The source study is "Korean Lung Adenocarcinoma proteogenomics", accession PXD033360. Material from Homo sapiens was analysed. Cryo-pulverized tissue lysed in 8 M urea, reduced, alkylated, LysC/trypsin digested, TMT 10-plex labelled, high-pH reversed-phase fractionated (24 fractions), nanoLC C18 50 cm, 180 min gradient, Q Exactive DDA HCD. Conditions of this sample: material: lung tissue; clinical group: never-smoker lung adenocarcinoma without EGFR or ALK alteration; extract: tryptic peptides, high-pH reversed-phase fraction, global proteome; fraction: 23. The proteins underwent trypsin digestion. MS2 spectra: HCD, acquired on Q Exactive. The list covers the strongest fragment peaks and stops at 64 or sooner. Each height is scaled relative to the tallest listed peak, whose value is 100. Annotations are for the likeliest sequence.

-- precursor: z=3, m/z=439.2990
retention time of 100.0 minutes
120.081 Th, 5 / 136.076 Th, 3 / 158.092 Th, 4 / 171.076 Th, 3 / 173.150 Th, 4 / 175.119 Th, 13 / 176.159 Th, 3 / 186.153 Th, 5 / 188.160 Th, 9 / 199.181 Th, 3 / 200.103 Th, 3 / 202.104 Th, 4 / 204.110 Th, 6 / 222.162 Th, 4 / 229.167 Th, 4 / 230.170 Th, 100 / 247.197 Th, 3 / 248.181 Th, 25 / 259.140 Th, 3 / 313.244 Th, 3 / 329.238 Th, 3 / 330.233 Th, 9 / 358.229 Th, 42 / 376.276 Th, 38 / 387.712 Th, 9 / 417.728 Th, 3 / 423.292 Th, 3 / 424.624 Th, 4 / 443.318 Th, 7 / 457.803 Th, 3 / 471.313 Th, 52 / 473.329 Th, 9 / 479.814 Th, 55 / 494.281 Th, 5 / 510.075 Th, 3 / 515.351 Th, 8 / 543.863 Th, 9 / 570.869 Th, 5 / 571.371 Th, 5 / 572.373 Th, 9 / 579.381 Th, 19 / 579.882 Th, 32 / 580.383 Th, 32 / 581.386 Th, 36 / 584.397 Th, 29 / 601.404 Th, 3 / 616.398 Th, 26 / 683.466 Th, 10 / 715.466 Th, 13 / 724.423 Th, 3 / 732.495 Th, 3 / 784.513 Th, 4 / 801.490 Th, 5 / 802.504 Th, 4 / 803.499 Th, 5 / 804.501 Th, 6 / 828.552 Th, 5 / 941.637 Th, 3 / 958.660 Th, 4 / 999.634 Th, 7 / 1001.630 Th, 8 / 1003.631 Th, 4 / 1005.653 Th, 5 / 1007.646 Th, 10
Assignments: y1 (376.276) | y4 (732.495) | y5(2+) (423.292) | y6 (958.660) | b1 (358.229) | b2 (471.313) | b3 (584.397) | b4 (683.466) | b5 (784.513) | y2-NH3 (515.351) | y3-NH3 (616.398) | y4-NH3 (715.466) | y5-NH3 (828.552) | y6-NH3 (941.637) | a1 (330.233) | a2 (443.318) | tag ion (230.170)
Potential peptides:
1) [+229.1629]-QIIVTRK[+229.1629]	99%
Modified residues: a TMT 6/10/11-plex tag on the N-terminus and a TMT 6/10/11-plex tag on K7 | Formula: C54[13C]8H112N14[15N]2O14 | Calculated monoisotopic mass: 1314.8753 Da | Precursor mass error: -0.1 ppm | Share of listed intensity explained: 47% | Cleavages seen: 6 of 6 | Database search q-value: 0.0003 | Source protein: Pre-mRNA-processing-splicing factor 8 (PRPF8, Q6P2Q9) | Position in protein: 1860-1866 | Precursor neutral mass: 1314.875 Da | Stretches of unproven order: none